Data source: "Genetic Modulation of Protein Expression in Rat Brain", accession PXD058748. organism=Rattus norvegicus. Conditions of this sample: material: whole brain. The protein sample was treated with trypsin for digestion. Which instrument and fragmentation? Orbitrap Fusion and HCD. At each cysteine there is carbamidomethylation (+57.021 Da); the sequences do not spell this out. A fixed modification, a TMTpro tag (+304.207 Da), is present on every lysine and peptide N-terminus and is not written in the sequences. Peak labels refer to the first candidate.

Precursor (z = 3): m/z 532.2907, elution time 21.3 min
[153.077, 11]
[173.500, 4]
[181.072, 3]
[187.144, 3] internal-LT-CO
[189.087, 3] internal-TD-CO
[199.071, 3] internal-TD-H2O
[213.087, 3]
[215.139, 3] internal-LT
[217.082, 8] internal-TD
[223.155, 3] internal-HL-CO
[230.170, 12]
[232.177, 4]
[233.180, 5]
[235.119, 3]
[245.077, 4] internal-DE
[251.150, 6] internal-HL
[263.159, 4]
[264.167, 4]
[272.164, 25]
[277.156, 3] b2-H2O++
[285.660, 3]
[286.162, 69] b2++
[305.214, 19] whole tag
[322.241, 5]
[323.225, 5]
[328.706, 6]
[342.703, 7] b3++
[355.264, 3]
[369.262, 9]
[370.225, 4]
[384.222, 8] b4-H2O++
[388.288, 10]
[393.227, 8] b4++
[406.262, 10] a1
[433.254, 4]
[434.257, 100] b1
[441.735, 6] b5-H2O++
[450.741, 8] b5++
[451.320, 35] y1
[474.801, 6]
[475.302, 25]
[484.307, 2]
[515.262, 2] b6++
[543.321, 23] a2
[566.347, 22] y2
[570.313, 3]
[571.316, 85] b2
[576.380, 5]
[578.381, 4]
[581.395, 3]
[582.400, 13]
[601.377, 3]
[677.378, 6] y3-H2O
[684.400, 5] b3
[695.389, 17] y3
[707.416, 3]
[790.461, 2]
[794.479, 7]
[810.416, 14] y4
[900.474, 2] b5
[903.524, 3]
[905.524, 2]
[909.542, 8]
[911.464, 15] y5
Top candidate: EHLTDEDK
Posterior probability: 99%
Could also be: none close
Mods: only the fixed ones; Elemental formula: C56[13C]14H113N13[15N]4O24; Precursor error: +0.5 ppm; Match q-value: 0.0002; Order taken from the database: none